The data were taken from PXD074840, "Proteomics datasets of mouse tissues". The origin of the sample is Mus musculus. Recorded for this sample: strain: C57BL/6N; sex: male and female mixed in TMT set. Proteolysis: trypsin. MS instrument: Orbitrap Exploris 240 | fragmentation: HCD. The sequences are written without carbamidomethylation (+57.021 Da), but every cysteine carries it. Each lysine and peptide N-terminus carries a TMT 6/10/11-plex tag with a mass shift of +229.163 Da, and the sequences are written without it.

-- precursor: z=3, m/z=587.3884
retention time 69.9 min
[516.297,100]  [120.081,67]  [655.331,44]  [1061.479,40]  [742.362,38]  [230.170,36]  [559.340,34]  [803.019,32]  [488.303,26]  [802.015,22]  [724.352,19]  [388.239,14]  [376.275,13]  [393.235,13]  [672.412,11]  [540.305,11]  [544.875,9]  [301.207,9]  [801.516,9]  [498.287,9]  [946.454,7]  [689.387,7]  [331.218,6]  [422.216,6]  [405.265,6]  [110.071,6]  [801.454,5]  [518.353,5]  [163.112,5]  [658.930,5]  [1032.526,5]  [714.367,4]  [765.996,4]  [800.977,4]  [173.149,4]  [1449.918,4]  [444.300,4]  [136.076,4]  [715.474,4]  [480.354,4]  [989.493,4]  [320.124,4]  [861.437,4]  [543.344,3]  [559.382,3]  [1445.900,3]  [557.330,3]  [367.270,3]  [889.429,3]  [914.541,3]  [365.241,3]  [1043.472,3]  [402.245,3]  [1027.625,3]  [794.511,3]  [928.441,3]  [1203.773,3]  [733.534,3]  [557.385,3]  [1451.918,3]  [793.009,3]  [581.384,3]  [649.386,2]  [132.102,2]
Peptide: TILDELLKK
Certainty: fairly confident
Monoisotopic mass: 1759.1428 Da; Precursor error: +0.3 ppm; Matched intensity: 16%; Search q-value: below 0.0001; From protein: UDP-glucuronosyltransferase (Ugt2b34, Q8K154); Location: 43-51; Taxon: Mus musculus; Order taken from the database: none
Peak identities: intact tag (230.170), b1 (331.218), y2^2+ (367.270), y1 (376.275), b2 (444.300), y4^2+ (480.354), y5^2+ (544.875), b3 (557.385), prec-18^3+ (581.384), y7^2+ (658.930), b4 (672.412), y8^2+ (715.474), y2 (733.534), b5 (801.454), b6 (914.541), b7 (1027.625), y6 (1203.773)